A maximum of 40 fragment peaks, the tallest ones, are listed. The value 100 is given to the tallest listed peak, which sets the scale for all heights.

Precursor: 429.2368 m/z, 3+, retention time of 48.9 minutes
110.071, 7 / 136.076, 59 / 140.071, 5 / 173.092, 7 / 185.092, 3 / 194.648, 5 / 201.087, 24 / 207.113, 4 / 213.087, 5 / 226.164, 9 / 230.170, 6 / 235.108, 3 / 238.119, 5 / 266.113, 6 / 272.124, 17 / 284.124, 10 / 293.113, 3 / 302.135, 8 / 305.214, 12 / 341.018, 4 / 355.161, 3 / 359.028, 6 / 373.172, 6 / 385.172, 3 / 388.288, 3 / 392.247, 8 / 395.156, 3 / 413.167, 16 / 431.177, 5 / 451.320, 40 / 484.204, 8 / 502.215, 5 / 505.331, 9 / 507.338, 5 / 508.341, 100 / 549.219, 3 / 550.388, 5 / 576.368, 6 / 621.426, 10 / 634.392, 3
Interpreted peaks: {"451.32": "y1 +K[+304.2071]", "226.16": "y1(2+)", "508.34": "y2 +G", "621.43": "y3 +L", "302.14": "b3 +ETA", "431.18": "b4 +E", "502.22": "b5 +A", "213.09": "b2-H2O", "284.12": "b3-H2O", "413.17": "b4-H2O", "484.20": "b5-H2O", "173.09": "int TA", "201.09": "int AE", "207.11": "int AY-CO", "235.11": "int AY", "272.12": "int AEA", "373.17": "int TAEA", "136.08": "immonium Y", "305.21": "cleaved tag"}
Leading candidate: ETAEAYLGK[+304.2071]
Estimated probability: 0.99
Next best: -
Modified residues: a TMTpro tag on K9
Formula: C51[13C]7H93N11[15N]2O19
Calculated monoisotopic mass: 1284.6886 Da
Precursor mass error: -0.0 ppm
Share of listed intensity explained: 77%
Bonds covered: 6 of 8
Source protein: Endoplasmic reticulum chaperone BiP (Hspa5, P06761)
Precursor neutral mass: 1284.689 Da

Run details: Taxon: Rattus norvegicus. Enzymatic digestion was performed using trypsin. The mass spectrometer was Q Exactive HF.